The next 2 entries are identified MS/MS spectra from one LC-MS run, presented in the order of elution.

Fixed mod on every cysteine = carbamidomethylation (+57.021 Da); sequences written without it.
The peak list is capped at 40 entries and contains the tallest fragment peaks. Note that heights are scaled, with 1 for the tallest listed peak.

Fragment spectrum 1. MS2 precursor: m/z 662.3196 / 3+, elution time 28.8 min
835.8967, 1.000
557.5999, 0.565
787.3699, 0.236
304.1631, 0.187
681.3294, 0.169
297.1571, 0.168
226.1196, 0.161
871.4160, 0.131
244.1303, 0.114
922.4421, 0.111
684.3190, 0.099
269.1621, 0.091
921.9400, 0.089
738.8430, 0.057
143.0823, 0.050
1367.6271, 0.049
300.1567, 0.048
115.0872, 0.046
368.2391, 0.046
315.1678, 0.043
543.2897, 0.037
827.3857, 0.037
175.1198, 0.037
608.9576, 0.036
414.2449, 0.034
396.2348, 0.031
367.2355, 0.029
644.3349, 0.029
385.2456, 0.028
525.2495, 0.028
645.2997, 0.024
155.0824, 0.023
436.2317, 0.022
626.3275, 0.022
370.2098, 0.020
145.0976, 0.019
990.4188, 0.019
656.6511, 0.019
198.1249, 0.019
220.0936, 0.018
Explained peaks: a2 = 115.09, b2 = 143.08, y1 = 175.12, b3-H2O = 226.12, b3 = 244.13, b4-H2O = 297.16, y2 = 304.16, b4 = 315.17, prec-NH3+++ = 656.65, y11++ = 681.33, y12++ = 738.84, y13++ = 787.37, y14-NH3++ = 827.39, y14++ = 835.90, y15++ = 871.42, y16++ = 921.94, y16++ isotope = 922.44
Likeliest peptide: AATAPPDAPNREEVFDER, fairly high
Calculated monoisotopic mass: 1983.9286 Da | Taxon: Homo sapiens | Residues whose order the peaks leave open: A8-D16

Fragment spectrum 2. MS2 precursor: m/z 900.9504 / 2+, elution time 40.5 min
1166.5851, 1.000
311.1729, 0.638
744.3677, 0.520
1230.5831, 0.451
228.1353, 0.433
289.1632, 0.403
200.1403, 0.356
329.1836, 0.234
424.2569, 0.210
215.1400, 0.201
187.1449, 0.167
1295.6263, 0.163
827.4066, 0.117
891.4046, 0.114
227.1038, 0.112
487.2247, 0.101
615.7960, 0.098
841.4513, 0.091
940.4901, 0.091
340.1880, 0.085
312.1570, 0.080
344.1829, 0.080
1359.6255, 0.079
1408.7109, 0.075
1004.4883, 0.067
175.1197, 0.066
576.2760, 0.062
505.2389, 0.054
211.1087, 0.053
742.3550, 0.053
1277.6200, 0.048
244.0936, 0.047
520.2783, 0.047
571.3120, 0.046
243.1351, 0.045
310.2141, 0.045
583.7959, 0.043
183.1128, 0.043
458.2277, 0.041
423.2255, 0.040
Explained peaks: y1 = 175.12, internal LT-CO = 187.14, a2 = 200.14, b2-NH3 = 211.11, internal LT = 215.14, internal EP = 227.10, b2 = 228.14, internal LE = 243.14, y2 = 289.16, b3-H2O = 311.17, b3-NH3 = 312.16, b3 = 329.18, internal LEP = 340.19, internal TLE = 344.18, b4-H2O = 424.26, y4-H2O = 487.22, y4 = 505.24, b5 = 571.31, y5 = 576.28, y11-CH4SO++ = 583.80, y11++ = 615.80, y7 = 744.37, y8-CH4SO = 827.41, y8 = 891.40, y9-CH4SO = 940.49, y9 = 1004.49, y11-CH4SO = 1166.59, y11 = 1230.58, y12-CH4SO = 1295.63, y12 = 1359.63, y13-CH4SO = 1408.71
Likeliest peptide: NLTLEPEIM[Oxidation]PAATDNR, high
Calculated monoisotopic mass: 1799.8724 Da | Taxon: Homo sapiens | Residues whose order the peaks leave open: N1-L2, P6-E7, P10-A11, T13-D14

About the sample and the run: The sample is from Homo sapiens. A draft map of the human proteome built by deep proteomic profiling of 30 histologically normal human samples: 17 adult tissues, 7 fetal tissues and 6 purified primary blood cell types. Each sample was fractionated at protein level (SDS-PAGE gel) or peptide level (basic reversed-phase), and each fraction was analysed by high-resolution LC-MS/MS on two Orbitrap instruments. Recorded for this sample: clinical group: histologically normal; time: adult; material: liver; extract: basic reversed-phase peptide fractionation; method: basic reversed-phase fractionation, LTQ Orbitrap Velos; fraction: 03. Method used for fragmentation: HCD.